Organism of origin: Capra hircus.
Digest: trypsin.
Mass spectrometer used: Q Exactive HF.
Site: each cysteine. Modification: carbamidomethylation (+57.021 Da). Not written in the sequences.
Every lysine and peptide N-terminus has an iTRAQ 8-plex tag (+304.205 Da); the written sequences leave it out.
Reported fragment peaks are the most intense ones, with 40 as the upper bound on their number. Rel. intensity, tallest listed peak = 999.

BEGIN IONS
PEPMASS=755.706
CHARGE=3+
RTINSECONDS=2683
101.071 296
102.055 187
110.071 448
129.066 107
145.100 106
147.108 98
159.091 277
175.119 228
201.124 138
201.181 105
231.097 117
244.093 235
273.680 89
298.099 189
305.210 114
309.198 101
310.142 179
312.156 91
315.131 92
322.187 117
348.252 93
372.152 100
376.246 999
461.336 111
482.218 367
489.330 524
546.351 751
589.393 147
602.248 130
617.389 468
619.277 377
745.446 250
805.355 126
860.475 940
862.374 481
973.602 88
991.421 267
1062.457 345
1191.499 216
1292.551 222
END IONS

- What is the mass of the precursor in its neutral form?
  It comes to 2264.096 Da, via (m/z − 1.00728) × 3.

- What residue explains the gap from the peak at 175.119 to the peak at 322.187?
  Measured gap 147.068 versus residue mass 147.068: a match to phenylalanine (F).

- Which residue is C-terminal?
  Arginine (R).

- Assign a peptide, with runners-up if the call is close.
  ALGAQDLTEAEGWHCFR - 0.99

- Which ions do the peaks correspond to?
  101.07 -> imm(Q); 102.06 -> imm(E); 110.07 -> imm(H); 129.07 -> GA internal; 159.09 -> imm(W); 175.12 -> y1; 231.10 -> TE internal; 244.09 -> QD internal; 298.10 -> HC internal; 305.21 -> whole tag; 310.14 -> y4++; 315.13 -> AQD internal; 322.19 -> y2; 348.25 -> a1; 372.15 -> GAQD internal; 376.25 -> b1; 461.34 -> a2; 482.22 -> y3; 489.33 -> b2; 546.35 -> b3; 589.39 -> a4; 602.25 -> y4-NH3; 617.39 -> b4; 619.28 -> y4; 745.45 -> b5; 805.36 -> y5; 860.48 -> b6; 862.37 -> y6; 991.42 -> y7; 1062.46 -> y8; 1191.50 -> y9; 1292.55 -> y10

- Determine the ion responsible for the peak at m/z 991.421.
  m/z 991.421 is assigned as y7, that is, the last 7 residues (EGWHCFR), charge 1+.

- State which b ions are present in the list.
  b1, b2, b3, b4, b5 and b6.

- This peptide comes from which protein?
  diamine N-acetyltransferase (SAT2, A0A452DXA2), residues 142 to 158.